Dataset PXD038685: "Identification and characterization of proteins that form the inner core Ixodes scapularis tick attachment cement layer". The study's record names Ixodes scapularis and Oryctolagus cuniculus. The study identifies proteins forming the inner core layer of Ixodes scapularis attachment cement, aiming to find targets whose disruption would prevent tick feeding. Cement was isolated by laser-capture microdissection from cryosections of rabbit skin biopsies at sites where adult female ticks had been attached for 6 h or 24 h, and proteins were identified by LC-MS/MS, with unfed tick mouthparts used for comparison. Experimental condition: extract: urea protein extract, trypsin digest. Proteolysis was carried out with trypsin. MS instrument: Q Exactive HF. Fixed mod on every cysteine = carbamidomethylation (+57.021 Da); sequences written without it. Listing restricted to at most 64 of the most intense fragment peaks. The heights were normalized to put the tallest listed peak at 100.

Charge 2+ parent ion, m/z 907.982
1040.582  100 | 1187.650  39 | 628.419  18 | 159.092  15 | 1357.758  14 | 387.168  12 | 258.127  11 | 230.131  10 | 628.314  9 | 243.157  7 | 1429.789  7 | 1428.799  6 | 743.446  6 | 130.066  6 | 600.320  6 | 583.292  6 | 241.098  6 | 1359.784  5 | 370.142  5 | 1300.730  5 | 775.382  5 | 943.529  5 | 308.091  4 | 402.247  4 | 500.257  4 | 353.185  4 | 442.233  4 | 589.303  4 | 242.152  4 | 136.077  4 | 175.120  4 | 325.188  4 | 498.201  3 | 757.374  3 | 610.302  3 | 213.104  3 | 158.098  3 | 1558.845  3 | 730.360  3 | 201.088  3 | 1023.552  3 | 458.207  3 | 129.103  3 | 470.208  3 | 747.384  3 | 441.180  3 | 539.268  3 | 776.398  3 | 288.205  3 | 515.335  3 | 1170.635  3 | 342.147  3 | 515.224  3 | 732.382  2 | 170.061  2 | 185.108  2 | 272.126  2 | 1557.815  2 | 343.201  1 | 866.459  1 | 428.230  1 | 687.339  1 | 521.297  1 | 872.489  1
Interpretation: WAEAGLFPAEDLLNLR
How sure: 99%
Chemical formula: C84H127N21O24
Calculated monoisotopic mass: 1813.9363 Da
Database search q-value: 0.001
From protein: Transketolase (A0A4D5RYF5)
Protein positions: 86-101
Precursor neutral mass: 1813.949 Da
Specificity: one end was not made by the enzyme
Stretches of unproven order: W1-A2
Peak annotations:
1040.582  100 <y9> | 1187.650  39 <y10> | 628.419  18 <y5> | 159.092  15 <immonium W> | 1357.758  14 <y12> | 387.168  12 <b3> | 258.127  11 <b2> | 230.131  10 <a2> | 628.314  9 <b6> | 243.157  7 <?> | 1429.789  7 <?> | 1428.799  6 <y13> | 743.446  6 <y6> | 130.066  6 <?> | 600.320  6 <a6> | 583.292  6 <?> | 241.098  6 <?> | 1359.784  5 <?> | 370.142  5 <?> | 1300.730  5 <y11> | 775.382  5 <b7> | 943.529  5 <y8> | 308.091  4 <?> | 402.247  4 <y3> | 500.257  4 <?> | 353.185  4 <?> | 442.233  4 <?> | 589.303  4 <?> | 242.152  4 <internal AGL> | 136.077  4 <?> | 175.120  4 <y1> | 325.188  4 <?> | 498.201  3 <?> | 757.374  3 <b7-18> | 610.302  3 <b6-18> | 213.104  3 <?> | 158.098  3 <?> | 1558.845  3 <?> | 730.360  3 <?> | 201.088  3 <internal AE> | 1023.552  3 <y9-17> | 458.207  3 <b4> | 129.103  3 <?> | 470.208  3 <?> | 747.384  3 <a7> | 441.180  3 <?> | 539.268  3 <?> | 776.398  3 <?> | 288.205  3 <y2> | 515.335  3 <y4> | 1170.635  3 <?> | 342.147  3 <?> | 515.224  3 <b5> | 732.382  2 <?> | 170.061  2 <?> | 185.108  2 <?> | 272.126  2 <internal AEA> | 1557.815  2 <?> | 343.201  1 <?> | 866.459  1 <?> | 428.230  1 <?> | 687.339  1 <?> | 521.297  1 <?> | 872.489  1 <y7>